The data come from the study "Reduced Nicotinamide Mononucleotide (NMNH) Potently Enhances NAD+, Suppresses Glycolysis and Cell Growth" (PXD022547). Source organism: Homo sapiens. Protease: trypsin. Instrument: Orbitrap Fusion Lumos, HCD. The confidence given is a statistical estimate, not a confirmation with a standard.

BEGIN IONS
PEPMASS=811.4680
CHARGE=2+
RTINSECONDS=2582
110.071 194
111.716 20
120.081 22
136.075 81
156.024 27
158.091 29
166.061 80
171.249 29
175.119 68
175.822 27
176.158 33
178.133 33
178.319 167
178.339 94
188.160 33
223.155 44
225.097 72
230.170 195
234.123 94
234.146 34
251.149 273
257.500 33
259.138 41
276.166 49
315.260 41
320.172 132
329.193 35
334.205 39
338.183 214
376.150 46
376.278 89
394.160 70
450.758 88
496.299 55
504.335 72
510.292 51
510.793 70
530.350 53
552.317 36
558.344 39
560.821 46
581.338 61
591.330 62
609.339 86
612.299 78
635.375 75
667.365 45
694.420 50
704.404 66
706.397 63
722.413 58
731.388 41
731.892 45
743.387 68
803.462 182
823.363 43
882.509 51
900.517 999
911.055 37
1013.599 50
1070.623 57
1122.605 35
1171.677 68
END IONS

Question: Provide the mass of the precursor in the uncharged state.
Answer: The value is 1620.921 Da, the product of (m/z − 1.00728) and 2.

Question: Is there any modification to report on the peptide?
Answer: Yes, it bears a TMT 6/10/11-plex tag on K13.

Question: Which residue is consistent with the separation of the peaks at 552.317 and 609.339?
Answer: The match is glycine (G): gap 57.022, residue mass 57.021.

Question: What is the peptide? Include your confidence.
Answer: IHSITGLPPAMQK[TMT6plex]
Est. probability: 99%
Alternative assignments: -

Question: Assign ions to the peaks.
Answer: 900.517: y6 | 251.149: b2 | 338.183: b3 | 230.170: whole tag | 110.071: Imm-H | 803.462: y5 | 320.172: b3-H2O | 376.278: y1 | 450.758: y6++ | 609.339: b6 | 635.375: y3 | 504.335: y2 | 225.097: internal HS | 1171.677: y9 | 704.404: b7-H2O | 591.330: b6-H2O | 581.338: a6 | 722.413: b7 | 1070.623: y8 | 1013.599: y7 | 694.420: a7 | 223.155: a2 | 552.317: b5

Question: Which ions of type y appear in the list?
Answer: y1, y2, y3, y5, y6, y7, y8 and y9.

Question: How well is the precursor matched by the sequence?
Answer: The m/z should be 811.4685 in theory, so the error is -0.6 ppm.

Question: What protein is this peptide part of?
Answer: Ubiquitin domain-containing protein UBFD1 (UBFD1, O14562), residues 114 to 126.

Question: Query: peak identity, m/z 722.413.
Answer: That peak, m/z 722.413, is b7: the first 7 residues (IHSITGL), charge 1+.